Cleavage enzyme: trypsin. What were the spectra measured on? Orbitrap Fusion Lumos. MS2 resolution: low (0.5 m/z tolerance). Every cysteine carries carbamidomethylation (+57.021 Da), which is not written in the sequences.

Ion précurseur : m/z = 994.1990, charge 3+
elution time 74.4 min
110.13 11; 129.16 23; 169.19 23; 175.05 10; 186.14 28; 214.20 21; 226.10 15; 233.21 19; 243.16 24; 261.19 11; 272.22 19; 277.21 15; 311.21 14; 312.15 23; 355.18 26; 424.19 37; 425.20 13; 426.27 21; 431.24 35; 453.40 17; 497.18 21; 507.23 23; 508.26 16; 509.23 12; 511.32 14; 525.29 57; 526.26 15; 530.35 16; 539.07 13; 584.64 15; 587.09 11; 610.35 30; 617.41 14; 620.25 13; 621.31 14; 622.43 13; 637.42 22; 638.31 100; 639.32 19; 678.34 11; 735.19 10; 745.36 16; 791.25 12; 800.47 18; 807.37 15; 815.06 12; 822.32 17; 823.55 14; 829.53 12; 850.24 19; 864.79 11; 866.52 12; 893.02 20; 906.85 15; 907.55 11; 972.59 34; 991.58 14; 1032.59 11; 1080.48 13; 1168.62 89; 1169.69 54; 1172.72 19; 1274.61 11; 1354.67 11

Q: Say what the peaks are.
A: 431.24 (y4); 617.41 (y6 +AD); 745.36 (y7 +Q); 972.59 (y9 +NI); 1168.62 (y11 +PV); 214.20 (b2 +NV); 525.29 (b5 +SSH); 638.31 (b6 +L); 822.32 (b8 +PS); 1032.59 (b10 +PL); 1274.61 (b12 +NK); 815.06 (b16^2+); 129.16 (y1-18); 243.16 (y2-17); 507.23 (b5-18); 620.25 (b6-18); 621.31 (b6-17); 186.14 (a2); 610.35 (a6); 110.13 (imm. H); 526.26 (b5 13C); 639.32 (b6 13C); 1169.69 (y11 13C)

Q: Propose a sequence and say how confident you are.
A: {"NVSSHLPSPLNKPAGEAIPVNIQADGNLK": 0.99}

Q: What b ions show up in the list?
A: b2, b5, b6, b8, b10, b12 and b16.

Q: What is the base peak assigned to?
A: m/z: 638.31 | Ion: b6 | Description: the first 6 residues (NVSSHL), charge 1+

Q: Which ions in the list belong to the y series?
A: y4, y6, y7, y9 and y11.

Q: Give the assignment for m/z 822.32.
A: The ion b8 accounts for m/z 822.32: the first 8 residues (NVSSHLPS), charge 1+.